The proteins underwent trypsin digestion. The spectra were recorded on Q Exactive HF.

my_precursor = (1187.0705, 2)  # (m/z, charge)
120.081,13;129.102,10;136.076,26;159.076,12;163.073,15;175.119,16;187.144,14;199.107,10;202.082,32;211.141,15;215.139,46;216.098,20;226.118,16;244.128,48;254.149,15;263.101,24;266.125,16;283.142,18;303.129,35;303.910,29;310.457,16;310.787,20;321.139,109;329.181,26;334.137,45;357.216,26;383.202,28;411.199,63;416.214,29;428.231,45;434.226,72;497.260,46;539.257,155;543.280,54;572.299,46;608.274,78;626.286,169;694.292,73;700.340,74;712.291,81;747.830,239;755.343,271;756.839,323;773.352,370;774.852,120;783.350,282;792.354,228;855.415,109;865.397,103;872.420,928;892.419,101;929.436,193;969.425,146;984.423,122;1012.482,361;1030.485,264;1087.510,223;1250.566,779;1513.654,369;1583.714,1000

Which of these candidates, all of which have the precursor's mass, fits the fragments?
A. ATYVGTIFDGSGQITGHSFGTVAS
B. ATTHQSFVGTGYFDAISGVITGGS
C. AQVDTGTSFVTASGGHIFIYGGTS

Pick B, ATTHQSFVGTGYFDAISGVITGGS. b and y ions that find a matching peak: 1 for A, 16 for B and 2 for C.

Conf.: almost certain
Peak identities:
120.081: immonium F
136.076: immonium Y
159.076: int GT
163.073: y2
187.144: int IT-CO
202.082: y3-H2O
215.139: int IT
216.098: int QS
226.118: int SGV-H2O
244.128: int SGV
263.101: int FD
266.125: int HQ
303.129: y4-H2O
321.139: y4
329.181: int AISG
334.137: int FDA
383.202: a4
411.199: b4
416.214: y5-H2O
434.226: y5
539.257: b5
572.299: y7-H2O
608.274: b6-H2O
626.286: b6
747.830: b14-H2O^2
755.343: b7-H2O
756.839: b14^2
773.352: b7
783.350: b15-H2O^2
792.354: b15^2
855.415: b8-NH3
872.420: b8
892.419: b17^2
929.436: b9
1012.482: b10-H2O
1030.485: b10
1087.510: b11
1250.566: b12
1583.714: b15